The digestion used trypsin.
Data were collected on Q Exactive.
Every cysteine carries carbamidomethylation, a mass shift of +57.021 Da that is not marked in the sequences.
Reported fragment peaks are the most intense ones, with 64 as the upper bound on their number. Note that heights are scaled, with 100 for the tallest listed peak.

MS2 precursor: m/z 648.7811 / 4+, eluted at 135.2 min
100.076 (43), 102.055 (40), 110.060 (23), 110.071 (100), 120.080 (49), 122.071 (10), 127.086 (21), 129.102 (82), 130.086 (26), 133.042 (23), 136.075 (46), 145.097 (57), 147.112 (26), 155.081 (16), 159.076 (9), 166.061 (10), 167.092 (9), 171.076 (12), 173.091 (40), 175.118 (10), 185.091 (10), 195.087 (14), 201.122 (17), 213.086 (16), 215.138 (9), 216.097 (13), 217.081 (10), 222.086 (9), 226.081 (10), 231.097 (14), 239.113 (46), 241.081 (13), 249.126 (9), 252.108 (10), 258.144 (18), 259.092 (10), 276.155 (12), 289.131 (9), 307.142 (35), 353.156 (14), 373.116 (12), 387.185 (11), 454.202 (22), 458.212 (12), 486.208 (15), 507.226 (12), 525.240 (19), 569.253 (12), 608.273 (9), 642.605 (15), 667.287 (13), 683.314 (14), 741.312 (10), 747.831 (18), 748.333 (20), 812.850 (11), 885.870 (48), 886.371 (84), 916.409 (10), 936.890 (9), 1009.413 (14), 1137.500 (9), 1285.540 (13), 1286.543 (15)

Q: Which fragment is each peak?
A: 147.11 y1, 276.16 y2, 1009.41 y8, 1137.50 y9, 569.25 y9 2+, 683.31 y11 2+, 747.83 y12 2+, 239.11 b2, 353.16 b3, 454.20 b4, 525.24 b5, 741.31 b7, 129.10 y1-H2O, 130.09 y1-NH3, 258.14 y2-H2O, 387.19 y3-H2O, 507.23 b5-H2O, 608.27 b6-H2O, 102.06 imm(E), 110.07 imm(H), 748.33 y12 2+ M+1

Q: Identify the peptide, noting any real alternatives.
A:
1) THNTATDNNEEEVKETENMEEK (confidence 0.99)

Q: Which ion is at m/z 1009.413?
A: What appears at m/z 1009.413 is y8, namely the last 8 residues (ETENMEEK), charge 1+.

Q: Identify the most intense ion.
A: The peak at m/z 110.071 is the ion imm(H), which here means the immonium ion of histidine.

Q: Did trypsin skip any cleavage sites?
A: n = 1; after K14.